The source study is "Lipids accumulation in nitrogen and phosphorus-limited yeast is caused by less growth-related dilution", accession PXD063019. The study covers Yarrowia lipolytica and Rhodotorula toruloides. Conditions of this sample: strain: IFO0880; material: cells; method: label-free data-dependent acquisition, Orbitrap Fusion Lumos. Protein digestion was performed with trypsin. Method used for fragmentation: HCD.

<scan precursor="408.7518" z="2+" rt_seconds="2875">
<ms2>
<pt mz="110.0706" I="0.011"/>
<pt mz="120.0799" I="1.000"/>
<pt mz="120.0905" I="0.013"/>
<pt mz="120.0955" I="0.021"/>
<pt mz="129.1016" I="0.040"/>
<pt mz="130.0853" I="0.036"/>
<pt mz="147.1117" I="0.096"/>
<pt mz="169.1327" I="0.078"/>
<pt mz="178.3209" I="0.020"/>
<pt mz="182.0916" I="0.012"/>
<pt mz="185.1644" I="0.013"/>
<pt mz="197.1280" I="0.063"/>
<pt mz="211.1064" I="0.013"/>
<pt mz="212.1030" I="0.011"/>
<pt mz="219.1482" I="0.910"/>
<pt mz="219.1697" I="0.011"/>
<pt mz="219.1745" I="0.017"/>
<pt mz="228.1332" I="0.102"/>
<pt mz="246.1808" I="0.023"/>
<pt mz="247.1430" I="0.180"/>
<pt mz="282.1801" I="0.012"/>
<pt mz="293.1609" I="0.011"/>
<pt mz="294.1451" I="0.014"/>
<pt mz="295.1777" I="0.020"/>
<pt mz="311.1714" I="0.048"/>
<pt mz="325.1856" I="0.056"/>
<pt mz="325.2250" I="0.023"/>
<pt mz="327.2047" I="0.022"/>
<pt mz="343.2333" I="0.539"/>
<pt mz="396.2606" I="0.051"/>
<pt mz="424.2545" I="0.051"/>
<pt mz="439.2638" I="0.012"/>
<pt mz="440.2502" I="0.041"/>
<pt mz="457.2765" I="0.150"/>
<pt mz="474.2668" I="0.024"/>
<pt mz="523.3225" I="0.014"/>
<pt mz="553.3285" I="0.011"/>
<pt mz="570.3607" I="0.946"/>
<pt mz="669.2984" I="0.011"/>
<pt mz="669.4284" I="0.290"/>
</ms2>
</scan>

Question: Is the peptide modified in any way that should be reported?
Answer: None.

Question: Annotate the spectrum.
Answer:
| m/z | ion |
|---|---|
| 147.1117 | y1 +K |
| 246.1808 | y2 +V |
| 343.2333 | y3 +P |
| 457.2765 | y4 +N |
| 570.3607 | y5 +L |
| 669.4284 | y6 +V |
| 247.1430 | b2 +FV |
| 474.2668 | b4 +LN |
| 129.1016 | y1-H2O |
| 130.0853 | y1-NH3 |
| 325.2250 | y3-H2O |
| 439.2638 | y4-H2O |
| 440.2502 | y4-NH3 |
| 553.3285 | y5-NH3 |
| 219.1482 | a2 |
| 169.1327 | internal PV-CO |
| 197.1280 | internal PV |
| 212.1030 | internal NP |
| 228.1332 | internal LN |
| 311.1714 | internal NPV |
| 325.1856 | internal LNP |
| 327.2047 | internal VLN |
| 424.2545 | internal VLNP |
| 120.0799 | imm F |

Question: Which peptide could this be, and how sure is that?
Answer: FVLNPVK (confidence 99%)

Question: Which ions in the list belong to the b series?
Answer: b2 and b4.